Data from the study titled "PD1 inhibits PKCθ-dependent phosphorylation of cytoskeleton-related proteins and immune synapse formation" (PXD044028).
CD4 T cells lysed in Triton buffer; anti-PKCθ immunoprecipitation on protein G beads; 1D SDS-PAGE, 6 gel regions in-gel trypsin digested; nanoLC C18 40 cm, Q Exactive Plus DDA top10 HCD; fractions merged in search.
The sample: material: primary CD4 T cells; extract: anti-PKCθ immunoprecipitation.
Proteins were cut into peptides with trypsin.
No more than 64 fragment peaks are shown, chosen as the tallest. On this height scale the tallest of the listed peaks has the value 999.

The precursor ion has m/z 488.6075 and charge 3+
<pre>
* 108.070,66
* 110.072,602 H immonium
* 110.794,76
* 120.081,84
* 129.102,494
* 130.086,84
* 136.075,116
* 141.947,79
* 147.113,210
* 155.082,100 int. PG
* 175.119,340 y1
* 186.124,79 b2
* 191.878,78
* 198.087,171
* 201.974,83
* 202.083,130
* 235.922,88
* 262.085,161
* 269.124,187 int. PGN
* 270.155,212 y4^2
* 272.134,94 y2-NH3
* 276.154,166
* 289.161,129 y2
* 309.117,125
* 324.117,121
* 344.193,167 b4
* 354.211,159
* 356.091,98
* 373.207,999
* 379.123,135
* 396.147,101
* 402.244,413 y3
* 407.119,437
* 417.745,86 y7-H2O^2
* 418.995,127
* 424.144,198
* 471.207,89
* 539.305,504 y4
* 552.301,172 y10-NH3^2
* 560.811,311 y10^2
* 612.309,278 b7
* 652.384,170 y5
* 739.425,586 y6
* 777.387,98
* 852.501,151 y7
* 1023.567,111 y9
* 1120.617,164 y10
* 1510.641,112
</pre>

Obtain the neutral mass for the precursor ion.
The neutral mass is 1462.801 Da, from (m/z − 1.00728) × 3.

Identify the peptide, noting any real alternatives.
  KGSAPGNLSLHLNR, 0.99

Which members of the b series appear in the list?
b2, b4 and b7.

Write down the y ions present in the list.
y1, y2, y3, y4, y5, y6, y7, y9 and y10.

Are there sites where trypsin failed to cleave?
Count: 1. Location: after K1.